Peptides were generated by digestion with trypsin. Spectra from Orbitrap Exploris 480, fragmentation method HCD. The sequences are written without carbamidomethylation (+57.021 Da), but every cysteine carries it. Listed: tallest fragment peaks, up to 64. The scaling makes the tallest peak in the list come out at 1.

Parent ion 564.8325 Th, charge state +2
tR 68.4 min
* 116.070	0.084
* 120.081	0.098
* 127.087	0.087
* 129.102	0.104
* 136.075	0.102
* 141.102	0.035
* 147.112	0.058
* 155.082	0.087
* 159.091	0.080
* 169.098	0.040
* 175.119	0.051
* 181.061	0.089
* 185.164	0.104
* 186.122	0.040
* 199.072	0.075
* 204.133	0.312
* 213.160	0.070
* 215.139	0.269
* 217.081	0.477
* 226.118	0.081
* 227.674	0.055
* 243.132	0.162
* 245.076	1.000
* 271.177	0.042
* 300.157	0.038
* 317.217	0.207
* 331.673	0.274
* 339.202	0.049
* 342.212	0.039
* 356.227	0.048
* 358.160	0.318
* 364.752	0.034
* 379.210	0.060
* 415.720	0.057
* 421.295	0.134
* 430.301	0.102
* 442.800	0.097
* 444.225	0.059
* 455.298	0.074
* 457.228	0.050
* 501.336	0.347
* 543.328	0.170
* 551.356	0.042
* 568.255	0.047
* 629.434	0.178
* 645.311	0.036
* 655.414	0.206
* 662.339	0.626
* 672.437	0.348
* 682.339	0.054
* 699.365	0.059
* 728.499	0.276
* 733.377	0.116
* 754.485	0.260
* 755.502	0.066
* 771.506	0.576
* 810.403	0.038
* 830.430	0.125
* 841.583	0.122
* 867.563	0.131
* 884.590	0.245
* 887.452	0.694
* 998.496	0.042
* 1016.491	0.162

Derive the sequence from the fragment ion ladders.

Precursor m/z 564.8325, charge 2+, neutral mass 1127.650 Da.

y ladder as read from the C-terminus, with water plus a proton (19.018) as the base:
y1 147.112: +128.094 = K
y2 204.133: +57.021 = G
y3 317.217: +113.084 = L/I
y4 430.301: +113.084 = L/I
y5 501.336: +71.035 = A
y6 672.437: +171.101 = K(+43.01)
y7 771.506: +99.069 = V
y8 884.590: +113.084 = L/I
From the final y ion to the full peptide (MH+): 244.07 = possibly D + E

b series (read from the N-terminus; start 1.007, a proton):
b2 245.076: +244.069 = possibly D + E, or M(+15.99) + P
b3 358.160: +113.084 = L/I
b4 457.228: +99.068 = V
b6 699.365: +242.137 = possibly E + L/I, or K + N

What the steps support is {244.069}LVK[Carbamyl]ALLGK; they leave the rest open. Each L may be isoleucine.

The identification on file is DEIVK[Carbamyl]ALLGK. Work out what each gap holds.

Gap 244.069 -> DE (244.070)
The peptide's calculated mass is 1127.655 Da.

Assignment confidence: 90%
Annotation:
ion	m/z
y1	147.112
y2	204.133
y3	317.217
y4	430.301
y5	501.336
y6	672.437
y7	771.506
y8	884.590
y8²⁺	442.800
b2	245.076
b3	358.160
b4	457.228
b6	699.365
y1-H2O	129.102
y2-H2O	186.122
y6-NH3	655.414
y7-NH3	754.485
y8-NH3	867.563
b6-NH3	682.339
a2	217.081
internal IV-CO	185.164
internal IV	213.160
internal EI-CO	215.139
internal EI	243.132
internal VK[Carbamyl]	271.177
internal VK[Carbamyl]A	342.212
internal K[Carbamyl]AL	356.227
internal IVK[Carbamyl]A	455.298